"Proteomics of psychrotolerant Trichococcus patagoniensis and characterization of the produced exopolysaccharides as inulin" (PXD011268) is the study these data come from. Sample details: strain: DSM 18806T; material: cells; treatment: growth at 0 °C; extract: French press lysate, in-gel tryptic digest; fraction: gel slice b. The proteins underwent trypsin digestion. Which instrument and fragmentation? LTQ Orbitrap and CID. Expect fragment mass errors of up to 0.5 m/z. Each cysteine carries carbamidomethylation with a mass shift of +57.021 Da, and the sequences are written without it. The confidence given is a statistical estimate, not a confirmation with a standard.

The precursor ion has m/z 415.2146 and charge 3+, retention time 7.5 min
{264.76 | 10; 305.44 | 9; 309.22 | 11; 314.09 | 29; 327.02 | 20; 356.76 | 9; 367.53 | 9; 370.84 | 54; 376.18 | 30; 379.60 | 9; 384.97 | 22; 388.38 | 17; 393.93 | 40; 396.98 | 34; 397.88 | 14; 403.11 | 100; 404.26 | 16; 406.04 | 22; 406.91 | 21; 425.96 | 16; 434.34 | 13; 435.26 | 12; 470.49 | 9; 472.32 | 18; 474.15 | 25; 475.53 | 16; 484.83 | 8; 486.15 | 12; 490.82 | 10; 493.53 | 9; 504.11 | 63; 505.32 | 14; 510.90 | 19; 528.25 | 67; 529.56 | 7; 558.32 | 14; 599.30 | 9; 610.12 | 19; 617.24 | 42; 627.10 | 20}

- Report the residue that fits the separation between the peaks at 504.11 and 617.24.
  For a gap of 113.13, the match is leucine or isoleucine (L/I), with residue mass 113.08.

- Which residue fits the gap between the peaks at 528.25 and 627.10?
  The observed gap, 98.85, agrees with the residue mass of valine (V), 99.07.

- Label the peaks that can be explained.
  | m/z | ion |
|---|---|
| 264.76 | b4^2 |
| 309.22 | y5^2 |
| 314.09 | b5^2 |
| 370.84 | b6^2 |
| 376.18 | y3 |
| 484.83 | y8^2 |
| 504.11 | y4 |
| 528.25 | b4 |
| 558.32 | y9^2 |
| 617.24 | y5 |
| 627.10 | b5 |

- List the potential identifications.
  KM(ox)DHVLQSNR
Confidence: 0.99

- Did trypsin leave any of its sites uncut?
  1, located after K1.

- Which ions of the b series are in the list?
  b4, b5 and b6.

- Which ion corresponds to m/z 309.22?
  The ion y5^2 gives the peak at m/z 309.22; it corresponds to the last 5 residues (LQSNR), charge 2+.